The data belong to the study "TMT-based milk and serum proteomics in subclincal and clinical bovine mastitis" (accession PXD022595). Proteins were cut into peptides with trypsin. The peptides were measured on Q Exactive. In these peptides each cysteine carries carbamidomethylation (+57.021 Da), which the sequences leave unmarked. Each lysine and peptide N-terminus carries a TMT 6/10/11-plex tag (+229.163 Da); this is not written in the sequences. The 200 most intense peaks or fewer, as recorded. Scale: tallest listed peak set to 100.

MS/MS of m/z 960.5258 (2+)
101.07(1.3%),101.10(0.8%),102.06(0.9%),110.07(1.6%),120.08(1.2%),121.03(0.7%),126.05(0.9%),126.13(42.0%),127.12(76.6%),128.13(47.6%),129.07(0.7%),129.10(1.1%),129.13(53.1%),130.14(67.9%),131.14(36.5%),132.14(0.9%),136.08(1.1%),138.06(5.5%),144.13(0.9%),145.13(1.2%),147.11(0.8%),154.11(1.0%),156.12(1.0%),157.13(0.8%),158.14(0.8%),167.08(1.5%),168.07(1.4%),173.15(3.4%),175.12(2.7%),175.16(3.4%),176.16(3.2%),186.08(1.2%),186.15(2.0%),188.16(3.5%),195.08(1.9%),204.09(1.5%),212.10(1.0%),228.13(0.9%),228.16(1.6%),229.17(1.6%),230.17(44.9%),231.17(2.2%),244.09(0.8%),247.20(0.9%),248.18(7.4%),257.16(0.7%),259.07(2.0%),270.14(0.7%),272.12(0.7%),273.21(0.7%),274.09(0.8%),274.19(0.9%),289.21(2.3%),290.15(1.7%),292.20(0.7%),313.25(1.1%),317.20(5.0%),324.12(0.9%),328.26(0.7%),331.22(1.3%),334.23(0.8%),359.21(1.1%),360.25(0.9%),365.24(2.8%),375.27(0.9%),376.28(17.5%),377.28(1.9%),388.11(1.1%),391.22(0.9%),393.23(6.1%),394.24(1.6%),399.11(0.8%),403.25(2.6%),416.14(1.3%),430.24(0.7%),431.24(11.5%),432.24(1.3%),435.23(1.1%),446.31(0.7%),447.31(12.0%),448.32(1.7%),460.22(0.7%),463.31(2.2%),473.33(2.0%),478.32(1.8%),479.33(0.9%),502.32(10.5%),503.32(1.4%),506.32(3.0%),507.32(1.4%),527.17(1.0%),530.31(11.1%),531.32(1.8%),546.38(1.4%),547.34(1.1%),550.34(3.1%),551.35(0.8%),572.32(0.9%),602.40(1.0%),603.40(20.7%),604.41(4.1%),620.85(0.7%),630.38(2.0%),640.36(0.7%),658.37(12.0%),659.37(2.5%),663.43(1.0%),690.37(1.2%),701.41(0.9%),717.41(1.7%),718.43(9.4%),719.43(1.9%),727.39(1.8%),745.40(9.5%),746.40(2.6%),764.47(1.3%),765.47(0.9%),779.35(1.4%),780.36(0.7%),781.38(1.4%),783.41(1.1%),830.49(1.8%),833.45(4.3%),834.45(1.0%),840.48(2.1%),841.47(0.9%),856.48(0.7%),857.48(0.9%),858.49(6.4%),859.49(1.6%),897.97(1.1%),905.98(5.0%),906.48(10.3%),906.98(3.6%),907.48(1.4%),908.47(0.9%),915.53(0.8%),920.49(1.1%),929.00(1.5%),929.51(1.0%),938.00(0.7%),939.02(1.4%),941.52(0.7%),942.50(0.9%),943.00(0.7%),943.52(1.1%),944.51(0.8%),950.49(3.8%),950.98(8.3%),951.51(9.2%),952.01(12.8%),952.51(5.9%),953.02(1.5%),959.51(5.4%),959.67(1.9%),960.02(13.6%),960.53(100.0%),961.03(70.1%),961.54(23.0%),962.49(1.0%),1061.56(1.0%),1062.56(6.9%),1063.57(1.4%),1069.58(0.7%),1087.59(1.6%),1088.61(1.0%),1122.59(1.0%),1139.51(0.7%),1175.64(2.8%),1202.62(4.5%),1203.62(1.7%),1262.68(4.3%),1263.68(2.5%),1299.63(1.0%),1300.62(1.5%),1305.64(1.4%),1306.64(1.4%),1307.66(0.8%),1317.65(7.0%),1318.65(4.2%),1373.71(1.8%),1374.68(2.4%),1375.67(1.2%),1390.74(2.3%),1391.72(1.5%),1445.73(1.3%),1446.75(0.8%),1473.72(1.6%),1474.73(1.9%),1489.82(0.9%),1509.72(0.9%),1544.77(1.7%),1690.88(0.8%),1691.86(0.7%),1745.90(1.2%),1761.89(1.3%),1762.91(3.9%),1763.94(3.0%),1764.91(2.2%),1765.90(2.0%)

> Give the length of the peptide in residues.
14 residues in total.

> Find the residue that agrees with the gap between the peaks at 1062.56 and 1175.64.
A residue mass of 113.08, that of leucine or isoleucine (L/I), matches the observed gap of 113.08.

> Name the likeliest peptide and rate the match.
{"SNVQSLTQDDGVAK": 0.99}

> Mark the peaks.
101.07 imm. Q; 126.13 reporter ion; 127.12 reporter ion; 128.13 reporter ion; 129.13 reporter ion; 130.14 reporter ion; 131.14 reporter ion; 132.14 reporter ion 13C; 228.13 int(VQ); 230.17 intact tag; 231.17 intact tag 13C; 244.09 int(QD); 272.12 int(DGV); 289.21 a1; 317.20 b1; 376.28 y1; 377.28 y1 13C; 403.25 a2; 416.14 int(QDDG); 431.24 b2; 447.31 y2; 448.32 y2 13C; 502.32 a3; 503.32 a3 13C; 530.31 b3; 531.32 b3 13C; 546.38 y3; 603.40 y4; 604.41 y4 13C; 630.38 a4; 640.36 b4-H2O; 658.37 b4; 659.37 b4 13C; 701.41 y5-NH3; 717.41 a5; 718.43 y5; 719.43 y5 13C; 727.39 b5-H2O; 745.40 b5; 830.49 a6; 833.45 y6; 834.45 y6 13C; 840.48 b6-H2O; 858.49 b6; 859.49 b6 13C; 941.52 b7-H2O; 942.50 b7-NH3; 951.51 parent-H2O(2+); 952.01 parent-NH3(2+); 952.51 parent-NH3(2+) 13C; 953.02 parent-NH3(2+) 13C2; 960.53 parent(2+); 961.03 parent(2+) 13C; 961.54 parent(2+) 13C2; 1062.56 y8; 1063.57 y8 13C; 1069.58 b8-H2O; 1087.59 b8; 1175.64 y9; 1202.62 b9; 1203.62 b9 13C; 1262.68 y10; 1263.68 y10 13C; 1299.63 b10-H2O; 1300.62 b10-NH3; 1317.65 b10; 1318.65 b10 13C; 1373.71 y11-NH3; 1374.68 b11; 1390.74 y11; 1489.82 y12; 1544.77 b13

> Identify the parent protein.
Complement C3 (C3, Q2UVX4), residues 393 to 406.